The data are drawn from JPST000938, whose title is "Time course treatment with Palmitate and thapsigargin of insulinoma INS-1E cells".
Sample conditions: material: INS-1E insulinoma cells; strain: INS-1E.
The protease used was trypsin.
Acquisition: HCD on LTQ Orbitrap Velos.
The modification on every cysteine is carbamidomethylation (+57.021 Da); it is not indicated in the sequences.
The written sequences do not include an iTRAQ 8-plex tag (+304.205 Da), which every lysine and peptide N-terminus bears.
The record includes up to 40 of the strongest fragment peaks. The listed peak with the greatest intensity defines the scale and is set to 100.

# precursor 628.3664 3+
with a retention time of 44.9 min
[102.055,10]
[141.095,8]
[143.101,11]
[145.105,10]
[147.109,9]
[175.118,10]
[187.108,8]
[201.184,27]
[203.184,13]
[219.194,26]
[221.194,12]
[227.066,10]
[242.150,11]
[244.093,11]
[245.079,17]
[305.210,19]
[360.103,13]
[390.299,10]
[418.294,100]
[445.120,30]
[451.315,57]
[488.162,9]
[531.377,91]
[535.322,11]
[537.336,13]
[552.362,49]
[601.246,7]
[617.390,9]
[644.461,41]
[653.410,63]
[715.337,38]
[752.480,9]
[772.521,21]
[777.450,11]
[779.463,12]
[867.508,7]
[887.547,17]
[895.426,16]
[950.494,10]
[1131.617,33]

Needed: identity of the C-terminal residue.
Lysine, written K.

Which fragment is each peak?
y1 +K 451.315, y2 +T 552.362, y3 +T 653.410, y4 +V 752.480, y5 +D 867.508, b1 +I 418.294, b2 +I 531.377, b3 +L 644.461, b4 +Q 772.521, b5 +D 887.547, b7 +ED 1131.617, a1 390.299, int DE-H2O 227.066, int LQ 242.150, int QD 244.093, int DE 245.079, int DED 360.103, int QDED 488.162, E immonium 102.055, intact tag 305.210

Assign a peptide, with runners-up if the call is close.
IILQDEDVTTK 0.99

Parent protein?
Plexin-A1 (Plxna1, A0A8I6AGW9, Rattus norvegicus), residues 1665 to 1675.